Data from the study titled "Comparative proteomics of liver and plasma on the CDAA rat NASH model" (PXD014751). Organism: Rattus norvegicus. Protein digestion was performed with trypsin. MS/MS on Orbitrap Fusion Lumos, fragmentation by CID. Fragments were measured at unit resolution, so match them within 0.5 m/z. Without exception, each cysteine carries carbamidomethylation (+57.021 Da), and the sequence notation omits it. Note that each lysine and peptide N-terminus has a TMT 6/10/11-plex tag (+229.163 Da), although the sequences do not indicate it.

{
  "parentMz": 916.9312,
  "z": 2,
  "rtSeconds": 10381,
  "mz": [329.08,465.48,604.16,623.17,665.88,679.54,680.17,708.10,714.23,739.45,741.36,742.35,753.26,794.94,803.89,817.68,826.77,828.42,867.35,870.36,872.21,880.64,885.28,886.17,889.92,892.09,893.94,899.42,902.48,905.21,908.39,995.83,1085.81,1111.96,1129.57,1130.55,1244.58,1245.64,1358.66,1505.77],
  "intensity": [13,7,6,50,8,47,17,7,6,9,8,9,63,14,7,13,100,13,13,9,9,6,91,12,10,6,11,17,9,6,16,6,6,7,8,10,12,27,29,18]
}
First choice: DGTTHSTSLDLFM[Oxidation]Y
Confidence: 99%
PTMs: oxidation on M13
Intensity explained: 47%
Bond coverage: 10 of 13
From protein: Argininosuccinate synthase (Ass1, P09034)
Residues: 240-253
Cleavage: one end was not made by the enzyme
Stretches of unproven order: D1-T3, S8-L9
Annotated peaks:
329.08 y2
465.48 b7++
604.16 b4
623.17 b10++
665.88 y11++
679.54 b11++
741.36 b5
753.26 b12++
817.68 b13-H2O++ or y6
826.77 b13++
828.42 b6
1129.57 b9
1244.58 b10